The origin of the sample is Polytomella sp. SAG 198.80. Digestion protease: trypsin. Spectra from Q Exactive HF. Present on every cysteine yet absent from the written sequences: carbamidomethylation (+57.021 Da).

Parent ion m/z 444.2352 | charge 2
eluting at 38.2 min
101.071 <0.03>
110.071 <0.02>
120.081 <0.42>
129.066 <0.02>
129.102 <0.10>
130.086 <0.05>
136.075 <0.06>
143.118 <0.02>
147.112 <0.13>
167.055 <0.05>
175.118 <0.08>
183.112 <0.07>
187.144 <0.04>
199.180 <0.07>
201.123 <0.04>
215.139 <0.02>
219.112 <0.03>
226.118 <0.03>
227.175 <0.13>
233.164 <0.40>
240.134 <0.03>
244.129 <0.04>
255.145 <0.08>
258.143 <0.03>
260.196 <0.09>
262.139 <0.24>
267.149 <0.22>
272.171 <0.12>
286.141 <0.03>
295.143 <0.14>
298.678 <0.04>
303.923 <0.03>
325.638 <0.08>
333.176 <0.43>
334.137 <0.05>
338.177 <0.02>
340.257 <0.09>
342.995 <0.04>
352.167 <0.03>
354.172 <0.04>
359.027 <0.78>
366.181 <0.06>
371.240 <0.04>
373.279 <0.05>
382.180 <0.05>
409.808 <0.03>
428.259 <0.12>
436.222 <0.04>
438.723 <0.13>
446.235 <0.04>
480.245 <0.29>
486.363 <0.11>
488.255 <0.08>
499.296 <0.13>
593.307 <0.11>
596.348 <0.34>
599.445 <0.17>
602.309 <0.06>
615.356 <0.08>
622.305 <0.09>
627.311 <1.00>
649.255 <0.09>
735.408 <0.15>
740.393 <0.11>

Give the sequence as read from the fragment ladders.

The precursor at m/z 444.2352 with charge 2+ has a neutral mass of 886.456 Da.

y-ion series, C-terminus onward, starting at 19.018 (water plus a proton):
y1 147.112: +128.094 = K
y2 262.139: +115.027 = D
y3 333.176: +71.037 = A
y4 480.245: +147.069 = F
y5 627.311: +147.066 = F
y6 740.393: +113.082 = L/I
Remaining mass between the last y ion and MH+: 147.07 = F

The peptide assignment is FIFFADK, for which the calculated mass is 886.459 Da. Caveat: nothing in these steps tells L from I.

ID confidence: 0.99
Labelled peaks: 120.081 -> immonium F | 129.102 -> y1-H2O+ | 130.086 -> y1-NH3+ | 147.112 -> y1+ | 233.164 -> a2+ | 244.129 -> y2-H2O+ | 262.139 -> y2+ | 333.176 -> y3+ | 334.137 -> int(FAD) | 366.181 -> int(FFA) | 480.245 -> y4+ | 627.311 -> y5+ | 740.393 -> y6+